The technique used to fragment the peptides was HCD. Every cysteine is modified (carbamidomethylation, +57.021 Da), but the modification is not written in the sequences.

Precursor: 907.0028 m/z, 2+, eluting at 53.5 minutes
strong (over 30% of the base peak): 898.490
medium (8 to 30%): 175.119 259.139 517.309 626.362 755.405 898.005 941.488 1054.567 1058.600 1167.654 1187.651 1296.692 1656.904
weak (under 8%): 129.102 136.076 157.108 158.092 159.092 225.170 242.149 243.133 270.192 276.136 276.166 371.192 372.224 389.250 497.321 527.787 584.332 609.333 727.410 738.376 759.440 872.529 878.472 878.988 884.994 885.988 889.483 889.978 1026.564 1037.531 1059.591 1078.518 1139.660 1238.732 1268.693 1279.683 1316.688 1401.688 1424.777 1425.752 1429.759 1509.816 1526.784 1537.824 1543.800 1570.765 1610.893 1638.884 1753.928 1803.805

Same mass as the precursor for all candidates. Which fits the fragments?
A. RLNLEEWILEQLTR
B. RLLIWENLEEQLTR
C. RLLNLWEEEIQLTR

Final answer: A, RLNLEEWILEQLTR. Tally of matched b and y ions: 25 for A, 13 for B and 16 for C.

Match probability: 0.99
Identified fragments: 157.11 y1-H2O, 158.09 y1-NH3, 159.09 Imm-W, 175.12 y1, 242.15 internal-QL, 243.13 internal-LE, 259.14 y2-NH3, 270.19 b2, 276.17 y2, 371.19 internal-LEQ, 372.22 y3-NH3, 389.25 y3, 497.32 b4, 517.31 y4, 527.79 b8++, 584.33 b9++, 609.33 b5-NH3, 626.36 b5, 727.41 a6, 738.38 b6-NH3, 755.41 b6, 759.44 y6, 872.53 y7, 898.01 prec-H2O++, 898.49 prec-NH3++, 941.49 b7, 1037.53 b8-NH3, 1054.57 b8, 1058.60 y8, 1139.66 a9, 1167.65 b9, 1187.65 y9, 1268.69 a10, 1279.68 b10-NH3, 1296.69 b10, 1316.69 y10, 1424.78 b11, 1429.76 y11, 1526.78 y12-NH3, 1537.82 b12, 1543.80 y12, 1610.89 a13, 1638.88 b13, 1656.90 y13